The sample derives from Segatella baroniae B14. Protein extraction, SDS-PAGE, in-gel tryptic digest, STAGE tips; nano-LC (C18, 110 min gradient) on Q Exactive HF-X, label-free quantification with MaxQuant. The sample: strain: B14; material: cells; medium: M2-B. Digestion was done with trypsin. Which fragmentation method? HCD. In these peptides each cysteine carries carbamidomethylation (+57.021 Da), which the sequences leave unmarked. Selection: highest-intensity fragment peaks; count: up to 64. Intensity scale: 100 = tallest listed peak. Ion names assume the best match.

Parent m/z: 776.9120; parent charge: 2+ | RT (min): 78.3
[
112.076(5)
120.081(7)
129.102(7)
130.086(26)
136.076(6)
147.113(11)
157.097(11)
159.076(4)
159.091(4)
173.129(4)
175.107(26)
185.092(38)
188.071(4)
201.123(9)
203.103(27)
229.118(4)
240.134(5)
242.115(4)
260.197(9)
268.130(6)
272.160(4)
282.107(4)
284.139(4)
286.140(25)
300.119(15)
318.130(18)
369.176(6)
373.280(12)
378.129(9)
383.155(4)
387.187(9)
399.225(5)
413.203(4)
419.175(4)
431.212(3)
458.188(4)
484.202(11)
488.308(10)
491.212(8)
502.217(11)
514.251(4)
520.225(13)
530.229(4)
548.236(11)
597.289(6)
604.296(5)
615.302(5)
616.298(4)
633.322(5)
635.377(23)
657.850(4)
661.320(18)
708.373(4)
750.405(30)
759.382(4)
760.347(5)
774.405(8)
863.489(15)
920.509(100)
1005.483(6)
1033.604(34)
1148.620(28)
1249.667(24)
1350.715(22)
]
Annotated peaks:
147.113  y1 +K
260.197  y2 +L
373.280  y3 +L
488.308  y4 +D
635.377  y5 +F
750.405  y6 +D
863.489  y7 +I
920.509  y8 +G
1148.620  y10 +DI
1249.667  y11 +T
1350.715  y12 +T
203.103  b2 +TT
520.225  b5 +TTD
129.102  y1-H2O
130.086  y1-NH3
185.092  b2-H2O
286.140  b3-H2O
387.187  b4-H2O
502.217  b5-H2O
615.302  b6-H2O
175.107  a2
201.123  internal DI-CO
229.118  internal DI
300.119  internal TTD-H2O
318.130  internal TTD
378.129  internal DFD
399.225  internal DIGI
419.175  internal TTTD
431.212  internal TTDI
491.212  internal IDFD
120.081  F immonium
Likeliest peptide: TTTTDIGIDFDLLK
Certainty: 99%
Mods: none
Theoretical neutral mass: 1551.8032 Da
Protein match: TonB-dependent receptor (PBR_1565, D8DU05)
Position in protein: 777-790
Species: Segatella baroniae
Neutral mass: 1551.809 Da